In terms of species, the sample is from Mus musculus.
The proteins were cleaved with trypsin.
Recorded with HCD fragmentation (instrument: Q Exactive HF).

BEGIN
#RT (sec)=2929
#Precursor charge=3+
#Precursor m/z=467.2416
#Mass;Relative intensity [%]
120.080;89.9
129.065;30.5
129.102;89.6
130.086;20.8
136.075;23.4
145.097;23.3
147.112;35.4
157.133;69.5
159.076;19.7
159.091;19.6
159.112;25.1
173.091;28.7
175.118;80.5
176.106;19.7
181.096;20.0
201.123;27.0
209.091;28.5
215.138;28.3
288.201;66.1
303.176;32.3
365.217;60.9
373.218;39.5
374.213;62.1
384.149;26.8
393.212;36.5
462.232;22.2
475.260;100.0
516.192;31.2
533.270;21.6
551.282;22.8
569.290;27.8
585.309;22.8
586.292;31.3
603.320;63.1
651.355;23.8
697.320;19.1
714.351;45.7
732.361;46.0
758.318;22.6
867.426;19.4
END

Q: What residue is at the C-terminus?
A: The residue is arginine (R).

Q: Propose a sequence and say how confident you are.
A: EPAISAVEQTAQR
Reliability: very strong

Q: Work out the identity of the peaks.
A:
- y1, 175.118
- y2, 303.176
- y3, 374.213
- y4, 475.260
- y5, 603.320
- y6, 732.361
- b6, 569.290
- y5-H2O, 585.309
- y5-NH3, 586.292
- y6-H2O, 714.351
- b2-H2O, 209.091
- b4-H2O, 393.212
- b6-H2O, 551.282

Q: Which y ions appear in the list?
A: y1, y2, y3, y4, y5 and y6.

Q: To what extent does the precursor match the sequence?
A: Against the calculated m/z of 467.2440, the error is -5.2 ppm.